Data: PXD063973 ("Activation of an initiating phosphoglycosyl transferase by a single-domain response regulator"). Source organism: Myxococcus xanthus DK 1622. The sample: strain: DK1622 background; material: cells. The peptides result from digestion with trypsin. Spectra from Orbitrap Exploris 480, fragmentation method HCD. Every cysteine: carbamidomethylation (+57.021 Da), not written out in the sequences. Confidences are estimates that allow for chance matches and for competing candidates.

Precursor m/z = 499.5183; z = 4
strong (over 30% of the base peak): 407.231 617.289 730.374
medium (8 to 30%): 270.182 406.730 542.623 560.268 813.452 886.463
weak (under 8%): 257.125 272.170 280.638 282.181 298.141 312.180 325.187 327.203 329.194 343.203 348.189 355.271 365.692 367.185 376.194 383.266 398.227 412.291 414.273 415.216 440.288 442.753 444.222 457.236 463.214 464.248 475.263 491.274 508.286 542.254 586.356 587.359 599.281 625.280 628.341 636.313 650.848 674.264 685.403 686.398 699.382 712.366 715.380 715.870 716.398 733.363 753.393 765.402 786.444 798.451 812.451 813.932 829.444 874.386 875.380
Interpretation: GQAIPVEAGHAAAHPLVGSGR
Confidence in the match: strong, 90%
Mods: none
Molecular formula: C86H139N29O26
Mass error: -0.3 ppm
Matched intensity: 6%
Bond coverage: 6 of 20
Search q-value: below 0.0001
Protein's organism: Myxococcus xanthus
Observed mass: 1994.044 Da
Explained peaks:
257.13: b3
343.20: y7++
376.19: y4
475.26: y5
542.62: y17+++
650.85: y14++
685.40: y7
Probably co-isolated: LAPEATPLGK, 2+, precursor 498.79. Ions: b3 282.18, y4 414.27, y6 586.36, y8 812.45